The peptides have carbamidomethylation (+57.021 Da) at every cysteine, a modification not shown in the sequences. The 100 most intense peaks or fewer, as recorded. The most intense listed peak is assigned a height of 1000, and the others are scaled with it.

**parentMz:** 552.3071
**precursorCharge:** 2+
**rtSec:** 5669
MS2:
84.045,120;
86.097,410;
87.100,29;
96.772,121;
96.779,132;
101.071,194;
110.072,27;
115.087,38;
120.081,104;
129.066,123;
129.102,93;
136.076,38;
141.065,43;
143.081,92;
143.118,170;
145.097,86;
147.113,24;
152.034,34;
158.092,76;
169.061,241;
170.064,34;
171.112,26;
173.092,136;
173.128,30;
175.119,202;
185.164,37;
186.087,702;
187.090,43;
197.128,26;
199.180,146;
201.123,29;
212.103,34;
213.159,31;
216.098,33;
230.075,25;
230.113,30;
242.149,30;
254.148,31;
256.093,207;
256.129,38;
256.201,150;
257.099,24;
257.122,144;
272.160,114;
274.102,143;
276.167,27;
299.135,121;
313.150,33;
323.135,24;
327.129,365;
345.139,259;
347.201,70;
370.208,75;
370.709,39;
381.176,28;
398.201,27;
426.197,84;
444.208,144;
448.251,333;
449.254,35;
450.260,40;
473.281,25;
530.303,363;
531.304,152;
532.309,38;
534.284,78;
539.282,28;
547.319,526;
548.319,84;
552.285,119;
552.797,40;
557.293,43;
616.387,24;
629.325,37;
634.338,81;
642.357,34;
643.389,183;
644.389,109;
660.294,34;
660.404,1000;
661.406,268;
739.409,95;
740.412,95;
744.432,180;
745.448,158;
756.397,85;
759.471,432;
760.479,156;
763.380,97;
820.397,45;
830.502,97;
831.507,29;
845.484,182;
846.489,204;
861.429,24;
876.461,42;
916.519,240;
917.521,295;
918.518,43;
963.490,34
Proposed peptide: GDTAVLVTATR (very strong)
PTMs: none
Calculated monoisotopic mass: 1102.5982 Da
Mass error: +1.3 ppm
Share of listed intensity explained: 47%
Cleavages seen: 8 of 10
Precursor neutral mass: 1102.600 Da
Annotation: [(175.12, "y1"), (276.17, "y2"), (347.20, "y3"), (448.25, "y4"), (547.32, "y5"), (660.40, "y6"), (759.47, "y7"), (830.50, "y8"), (274.10, "b3"), (345.14, "b4"), (444.21, "b5"), (557.29, "b6"), (158.09, "y1-NH3"), (256.09, "b3-H2O"), (327.13, "b4-H2O"), (426.20, "b5-H2O"), (539.28, "b6-H2O"), (143.12, "internal-AV-CO"), (145.10, "internal-TA-CO"), (171.11, "internal-AV"), (173.09, "internal-TA"), (173.13, "internal-VT-CO"), (185.16, "internal-VL-CO"), (201.12, "internal-VT"), (213.16, "internal-VL"), (254.15, "internal-TAV-H2O"), (272.16, "internal-TAV"), (86.10, "imm L/I"), (87.10, "imm L/I+i"), (449.25, "y4+i"), (548.32, "y5+i"), (661.41, "y6+i"), (760.48, "y7+i"), (831.51, "y8+i")]

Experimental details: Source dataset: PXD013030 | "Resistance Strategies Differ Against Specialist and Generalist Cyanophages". Sample details: organism: Synechococcus; treatment: cyanophage infection. The peptides come from proteins digested with trypsin. Measured on Q Exactive (HCD).